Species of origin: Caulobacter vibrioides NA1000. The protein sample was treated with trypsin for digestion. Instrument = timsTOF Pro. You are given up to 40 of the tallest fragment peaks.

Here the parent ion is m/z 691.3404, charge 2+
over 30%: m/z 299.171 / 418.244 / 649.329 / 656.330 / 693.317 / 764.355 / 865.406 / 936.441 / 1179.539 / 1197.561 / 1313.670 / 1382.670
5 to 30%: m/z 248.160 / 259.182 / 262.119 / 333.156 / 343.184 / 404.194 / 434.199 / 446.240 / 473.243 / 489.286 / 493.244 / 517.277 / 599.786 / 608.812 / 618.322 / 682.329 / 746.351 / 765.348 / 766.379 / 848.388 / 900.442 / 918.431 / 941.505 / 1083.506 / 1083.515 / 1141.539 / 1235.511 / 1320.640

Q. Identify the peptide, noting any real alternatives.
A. ALGGFATN(deam)GVNMTK (prob. 99%)

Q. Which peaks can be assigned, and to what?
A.
- y2, 248.160
- y4, 493.244
- y6, 649.329
- y7, 764.355
- y8, 865.406
- y9, 936.441
- y10, 1083.515
- y12, 1197.561
- b4, 299.171
- b5, 446.240
- b6, 517.277
- b7, 618.322
- y7-H2O, 746.351
- y8-NH3, 848.388
- y9-H2O, 918.431
- y12-H2O, 1179.539
- a5, 418.244
- prec-H2O++, 682.329
- internal GGF, 262.119
- internal GGFA, 333.156

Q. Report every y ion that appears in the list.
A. y2, y4, y6, y7, y8, y9, y10 and y12.

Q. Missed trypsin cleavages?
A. No.